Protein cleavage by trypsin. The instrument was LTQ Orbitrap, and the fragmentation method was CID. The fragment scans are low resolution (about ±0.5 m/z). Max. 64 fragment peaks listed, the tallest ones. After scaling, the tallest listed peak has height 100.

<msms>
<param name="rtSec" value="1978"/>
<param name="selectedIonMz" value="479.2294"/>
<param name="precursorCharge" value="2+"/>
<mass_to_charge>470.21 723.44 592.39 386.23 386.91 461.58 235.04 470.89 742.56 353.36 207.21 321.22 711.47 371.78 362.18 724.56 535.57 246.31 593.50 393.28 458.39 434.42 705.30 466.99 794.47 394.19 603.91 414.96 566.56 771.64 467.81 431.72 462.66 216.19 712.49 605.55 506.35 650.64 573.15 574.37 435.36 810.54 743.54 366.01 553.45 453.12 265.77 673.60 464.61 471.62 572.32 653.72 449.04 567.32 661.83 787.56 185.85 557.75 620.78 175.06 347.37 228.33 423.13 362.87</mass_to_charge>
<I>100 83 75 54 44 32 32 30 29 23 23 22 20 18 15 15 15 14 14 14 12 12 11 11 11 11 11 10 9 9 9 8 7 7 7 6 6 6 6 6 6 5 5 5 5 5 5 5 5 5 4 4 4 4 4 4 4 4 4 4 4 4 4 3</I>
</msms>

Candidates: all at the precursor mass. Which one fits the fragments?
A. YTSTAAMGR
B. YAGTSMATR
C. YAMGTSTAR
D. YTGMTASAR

Chosen: C (YAMGTSTAR).

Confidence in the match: 0.99
Fragment assignments: 470.21 is parent-H2O^2+; 723.44 is y7; 592.39 is y6; 235.04 is b2; 207.21 is a2; 362.18 is y7^2+; 724.56 is y7 M+1; 535.57 is y5; 246.31 is y2; 593.50 is y6 M+1; 434.42 is y4; 794.47 is y8; 506.35 is b5-H2O; 175.06 is y1; 347.37 is y3; 423.13 is b4